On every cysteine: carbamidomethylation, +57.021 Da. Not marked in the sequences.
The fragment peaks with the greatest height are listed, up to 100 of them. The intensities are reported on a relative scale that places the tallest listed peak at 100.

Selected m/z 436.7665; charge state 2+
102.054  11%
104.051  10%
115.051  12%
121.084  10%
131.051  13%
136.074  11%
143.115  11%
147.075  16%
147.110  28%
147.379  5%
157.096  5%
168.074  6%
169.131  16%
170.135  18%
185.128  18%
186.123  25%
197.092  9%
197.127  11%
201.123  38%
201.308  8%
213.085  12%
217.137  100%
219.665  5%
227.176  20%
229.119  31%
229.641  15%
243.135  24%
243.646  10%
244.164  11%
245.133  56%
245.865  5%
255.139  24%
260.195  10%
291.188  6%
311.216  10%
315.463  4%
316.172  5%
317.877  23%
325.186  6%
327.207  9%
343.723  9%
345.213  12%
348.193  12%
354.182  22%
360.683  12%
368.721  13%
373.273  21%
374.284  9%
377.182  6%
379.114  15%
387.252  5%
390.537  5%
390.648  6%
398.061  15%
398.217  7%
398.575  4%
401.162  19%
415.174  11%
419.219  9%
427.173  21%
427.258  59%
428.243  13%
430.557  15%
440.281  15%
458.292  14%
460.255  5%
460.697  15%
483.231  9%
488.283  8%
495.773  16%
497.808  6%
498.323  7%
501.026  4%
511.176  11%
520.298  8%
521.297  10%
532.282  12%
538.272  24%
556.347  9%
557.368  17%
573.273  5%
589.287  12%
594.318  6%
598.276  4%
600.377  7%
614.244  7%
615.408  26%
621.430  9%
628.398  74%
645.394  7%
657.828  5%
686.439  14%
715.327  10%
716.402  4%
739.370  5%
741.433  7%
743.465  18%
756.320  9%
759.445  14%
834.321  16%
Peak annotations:
  147.110 y1 +K
  244.164 y2 +P
  345.213 y3 +T
  458.292 y4 +L
  557.368 y5 +V
  628.398 y6 +A
  759.445 y7 +M
  245.133 b2 +LM
  316.172 b3 +A
  327.207 y3-H2O
  440.281 y4-H2O
  741.433 y7-H2O
  217.137 a2
  104.051 imm(M)
First choice: LMAVLTPK, probability 99%
Modified residues: none
Elemental formula: C40H73N9O10S
Mass error: -1.9 ppm
Intensity explained: 26%
Backbone bonds with an ion: 7 of 7
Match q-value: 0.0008
Measured neutral mass: 871.518 Da
Order not fixed by the main ion series: none

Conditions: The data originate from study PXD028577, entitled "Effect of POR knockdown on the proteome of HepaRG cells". Sample from Homo sapiens. Proteomic effects of CRISPR/Cas9-mediated POR knockdown in the human hepatic cell line HepaRG were studied. Two independent POR knockdown lines were compared with a vector control line using label-free LC-MS/MS, with three biological replicates each. The sample: strain: HepaRG; material: differentiated HepaRG cells. Peptides were generated by digestion with trypsin. MS/MS acquired on 6550 iFunnel Q-TOF LC/MS.